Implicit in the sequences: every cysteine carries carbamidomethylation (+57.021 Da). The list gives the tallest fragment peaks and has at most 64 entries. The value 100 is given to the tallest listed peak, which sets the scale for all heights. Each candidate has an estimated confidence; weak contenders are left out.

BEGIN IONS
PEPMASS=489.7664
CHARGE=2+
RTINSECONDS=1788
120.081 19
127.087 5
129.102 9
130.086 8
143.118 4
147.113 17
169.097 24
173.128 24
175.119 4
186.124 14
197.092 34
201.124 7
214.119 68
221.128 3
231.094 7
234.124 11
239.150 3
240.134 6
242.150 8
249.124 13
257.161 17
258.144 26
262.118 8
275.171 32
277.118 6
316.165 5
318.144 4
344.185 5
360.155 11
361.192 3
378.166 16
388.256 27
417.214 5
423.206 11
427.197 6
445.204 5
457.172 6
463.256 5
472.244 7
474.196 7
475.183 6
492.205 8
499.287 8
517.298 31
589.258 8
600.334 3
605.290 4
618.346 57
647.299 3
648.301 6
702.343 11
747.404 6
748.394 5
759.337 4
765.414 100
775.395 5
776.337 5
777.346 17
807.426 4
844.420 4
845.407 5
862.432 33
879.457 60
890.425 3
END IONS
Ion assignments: 120.081 -> immonium F | 129.102 -> y1-H2O | 130.086 -> y1-NH3 | 147.113 -> y1 | 186.124 -> a2 | 197.092 -> b2-NH3 | 214.119 -> b2 | 221.128 -> int. FT-CO | 234.124 -> int. NF-CO | 242.150 -> int. IQ | 249.124 -> int. FT | 257.161 -> y2-H2O | 258.144 -> y2-NH3 | 262.118 -> int. NF | 275.171 -> y2 | 360.155 -> int. FTE-H2O | 378.166 -> int. FTE | 388.256 -> y3 | 445.204 -> b4-NH3 | 472.244 -> int. TEIQ | 492.205 -> int. NFTE | 499.287 -> y4-H2O | 517.298 -> y4 | 600.334 -> y5-H2O | 618.346 -> y5 | 747.404 -> y6-H2O | 748.394 -> y6-NH3 | 765.414 -> y6 | 862.432 -> y7-NH3 | 879.457 -> y7
Ranked matches:
1. VNFTEIQK (confidence 99%)
Elemental formula: C44H71N11O14
Mass error: +0.1 ppm
Explained intensity: 74%
Bonds covered: 7 of 7

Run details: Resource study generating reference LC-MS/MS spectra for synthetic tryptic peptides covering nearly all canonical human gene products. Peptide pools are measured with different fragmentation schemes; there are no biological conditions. Sample conditions: run type: standard. The experiment used HCD for fragmentation. The peptides are synthetic standards.